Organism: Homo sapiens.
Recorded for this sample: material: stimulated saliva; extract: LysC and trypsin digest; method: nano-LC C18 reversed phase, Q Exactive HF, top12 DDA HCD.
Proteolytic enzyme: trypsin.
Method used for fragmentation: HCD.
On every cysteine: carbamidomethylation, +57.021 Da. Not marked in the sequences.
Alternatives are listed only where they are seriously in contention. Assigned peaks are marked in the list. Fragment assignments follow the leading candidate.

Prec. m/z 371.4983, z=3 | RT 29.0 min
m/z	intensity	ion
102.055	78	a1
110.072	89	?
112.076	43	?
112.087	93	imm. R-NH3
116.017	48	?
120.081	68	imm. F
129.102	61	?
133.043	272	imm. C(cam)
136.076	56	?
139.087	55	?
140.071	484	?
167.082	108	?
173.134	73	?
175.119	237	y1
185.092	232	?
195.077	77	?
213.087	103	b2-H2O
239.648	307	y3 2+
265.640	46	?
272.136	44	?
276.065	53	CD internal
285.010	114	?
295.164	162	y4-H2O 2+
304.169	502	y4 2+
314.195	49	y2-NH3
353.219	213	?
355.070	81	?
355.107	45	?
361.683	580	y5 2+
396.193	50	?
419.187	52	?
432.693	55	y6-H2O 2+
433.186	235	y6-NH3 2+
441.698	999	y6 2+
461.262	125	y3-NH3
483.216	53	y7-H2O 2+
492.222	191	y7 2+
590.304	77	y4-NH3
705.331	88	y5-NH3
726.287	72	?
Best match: ETCDEFRR, very strong, 99%
Modifications: only the fixed ones
Molecular formula: C44H69N15O17S
Precursor error: +1.3 ppm
Share of listed intensity explained: 68%
Organism: Homo sapiens
Precursor neutral mass: 1111.473 Da
Order not shown by the fragments: F6-R7